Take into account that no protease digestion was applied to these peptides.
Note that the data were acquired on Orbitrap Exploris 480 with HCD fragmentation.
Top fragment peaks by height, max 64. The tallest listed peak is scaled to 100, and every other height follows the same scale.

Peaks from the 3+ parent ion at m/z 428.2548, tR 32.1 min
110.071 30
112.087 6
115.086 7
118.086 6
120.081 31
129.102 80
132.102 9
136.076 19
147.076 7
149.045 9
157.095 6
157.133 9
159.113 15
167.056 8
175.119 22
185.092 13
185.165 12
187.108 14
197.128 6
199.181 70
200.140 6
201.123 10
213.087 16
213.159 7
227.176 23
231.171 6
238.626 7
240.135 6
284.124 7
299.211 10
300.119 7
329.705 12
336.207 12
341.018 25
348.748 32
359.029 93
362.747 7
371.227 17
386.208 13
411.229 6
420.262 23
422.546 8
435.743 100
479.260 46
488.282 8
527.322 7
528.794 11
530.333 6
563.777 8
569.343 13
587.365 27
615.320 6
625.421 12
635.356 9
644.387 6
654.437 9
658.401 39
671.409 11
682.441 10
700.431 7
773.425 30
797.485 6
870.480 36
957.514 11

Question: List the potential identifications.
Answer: IIVSPDAGGAKRV
Probability: 0.99

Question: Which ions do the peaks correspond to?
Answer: 112.09 Imm-R-NH3; 118.09 y1; 199.18 a2; 227.18 b2; 284.12 internal PDA; 300.12 internal SPD; 329.71 y7 2+; 435.74 y9 2+; 479.26 y10 2+; 528.79 y11 2+; 587.37 y6; 658.40 y7; 773.43 y8; 870.48 y9; 957.51 y10

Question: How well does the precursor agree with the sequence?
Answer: By calculation the m/z is 428.2541, which means an error of +1.6 ppm.

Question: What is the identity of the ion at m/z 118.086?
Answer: The peak at m/z 118.086 comes from y1, that is, the last residue (V), charge 1+.